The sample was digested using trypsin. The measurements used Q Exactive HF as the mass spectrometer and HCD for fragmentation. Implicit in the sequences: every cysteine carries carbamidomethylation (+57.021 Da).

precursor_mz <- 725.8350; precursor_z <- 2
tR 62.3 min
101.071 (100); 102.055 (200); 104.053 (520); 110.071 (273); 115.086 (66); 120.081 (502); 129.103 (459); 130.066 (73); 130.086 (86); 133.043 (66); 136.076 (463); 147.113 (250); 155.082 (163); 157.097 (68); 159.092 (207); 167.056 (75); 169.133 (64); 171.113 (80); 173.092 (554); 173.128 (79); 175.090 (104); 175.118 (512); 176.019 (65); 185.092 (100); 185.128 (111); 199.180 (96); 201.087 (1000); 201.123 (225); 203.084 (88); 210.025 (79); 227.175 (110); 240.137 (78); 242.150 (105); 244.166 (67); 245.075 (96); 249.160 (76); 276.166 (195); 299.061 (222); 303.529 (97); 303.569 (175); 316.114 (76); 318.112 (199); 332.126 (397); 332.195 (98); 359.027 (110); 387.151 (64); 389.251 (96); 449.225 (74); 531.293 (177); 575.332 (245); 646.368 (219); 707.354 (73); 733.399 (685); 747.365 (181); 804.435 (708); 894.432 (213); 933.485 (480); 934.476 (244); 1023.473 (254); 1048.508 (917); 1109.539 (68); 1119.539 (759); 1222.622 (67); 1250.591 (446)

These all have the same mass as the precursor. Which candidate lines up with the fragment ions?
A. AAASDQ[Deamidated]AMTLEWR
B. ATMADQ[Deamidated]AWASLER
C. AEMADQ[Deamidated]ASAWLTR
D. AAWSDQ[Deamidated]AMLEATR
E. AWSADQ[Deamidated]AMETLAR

AEMADQ[Deamidated]ASAWLTR (C).

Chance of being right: 99%
Identified fragments:
| m/z | ion |
|---|---|
| 102.055 | imm(E) |
| 104.053 | imm(M) |
| 159.092 | imm(W) |
| 173.092 | a2+ |
| 175.090 | int. MA-CO |
| 175.118 | y1+ |
| 201.087 | b2+ |
| 203.084 | int. MA |
| 245.075 | int. DQ[Deamidated] |
| 276.166 | y2+ |
| 316.114 | int. ADQ[Deamidated] |
| 318.112 | int. MAD |
| 332.126 | b3+ |
| 387.151 | int. ADQ[Deamidated]A |
| 389.251 | y3+ |
| 575.332 | y4+ |
| 646.368 | y5+ |
| 733.399 | y6+ |
| 804.435 | y7+ |
| 933.485 | y8+ |
| 1048.508 | y9+ |
| 1119.539 | y10+ |
| 1250.591 | y11+ |